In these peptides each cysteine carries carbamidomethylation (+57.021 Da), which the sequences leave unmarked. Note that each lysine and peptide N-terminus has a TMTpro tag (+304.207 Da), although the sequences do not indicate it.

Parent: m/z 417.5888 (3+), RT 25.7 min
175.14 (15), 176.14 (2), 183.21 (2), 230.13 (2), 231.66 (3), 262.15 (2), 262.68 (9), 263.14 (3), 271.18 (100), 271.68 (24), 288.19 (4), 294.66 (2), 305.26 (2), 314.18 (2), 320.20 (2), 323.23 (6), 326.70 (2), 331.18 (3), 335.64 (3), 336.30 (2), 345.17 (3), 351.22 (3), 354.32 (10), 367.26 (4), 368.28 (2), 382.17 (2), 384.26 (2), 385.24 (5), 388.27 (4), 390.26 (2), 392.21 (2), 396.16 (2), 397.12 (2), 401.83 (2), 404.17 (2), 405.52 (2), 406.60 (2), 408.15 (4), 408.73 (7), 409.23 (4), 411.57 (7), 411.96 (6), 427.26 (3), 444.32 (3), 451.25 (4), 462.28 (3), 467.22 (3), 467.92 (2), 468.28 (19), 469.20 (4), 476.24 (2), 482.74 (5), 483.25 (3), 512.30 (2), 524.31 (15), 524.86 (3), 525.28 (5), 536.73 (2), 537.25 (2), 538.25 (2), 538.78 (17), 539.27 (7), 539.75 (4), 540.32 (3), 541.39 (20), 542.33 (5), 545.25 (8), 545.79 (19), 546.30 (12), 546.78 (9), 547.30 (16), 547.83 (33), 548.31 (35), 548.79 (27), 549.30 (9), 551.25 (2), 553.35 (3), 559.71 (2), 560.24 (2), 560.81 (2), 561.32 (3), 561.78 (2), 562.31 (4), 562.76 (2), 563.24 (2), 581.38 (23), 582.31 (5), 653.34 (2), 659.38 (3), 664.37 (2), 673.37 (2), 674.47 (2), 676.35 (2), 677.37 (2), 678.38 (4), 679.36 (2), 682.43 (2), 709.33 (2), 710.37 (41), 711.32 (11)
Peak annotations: 271.18 is y4^2, 710.37 is b3, 581.38 is b2, 541.39 is y4, 468.28 is b1, 538.78 is b6^2, 175.14 is y1, 524.31 is y4-NH3, 711.32 is b3 iso1, 542.33 is y4 iso1, 582.31 is b2 iso1, 469.20 is b1 iso1, 553.35 is a2, 331.18 is y2, 444.32 is y3, 682.43 is a3
Proposed peptide: YIEPLRR
Probability: 0.99
Modifications: only the fixed ones
Precursor mass error: -1.7 ppm
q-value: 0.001
Source protein: Mediator of RNA polymerase II transcription subunit 15 (MED15, Q96RN5)
Residues: 542-548
Species: Homo sapiens
Precursor neutral mass: 1249.745 Da

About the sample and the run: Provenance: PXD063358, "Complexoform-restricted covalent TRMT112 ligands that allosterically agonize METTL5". The sample derives from Homo sapiens. Sample details: strain: Ramos; material: cells; extract: streptavidin enrichment of probe-labelled proteins (protein-directed ABPP); method: TMT multiplex, MS3, Orbitrap; multiplexed conditions: DMSO or competitors FWG-1A, FWG-1B, FWG-2A, FWG-2B (50 µM, 3 h) followed by alkyne probes FWG-3A, FWG-3B, FWG-4A, FWG-4B (10 µM, 1 h); fraction: 08. The sample was digested using trypsin. Acquired with CID fragmentation. Fragment tolerance: 0.5 m/z.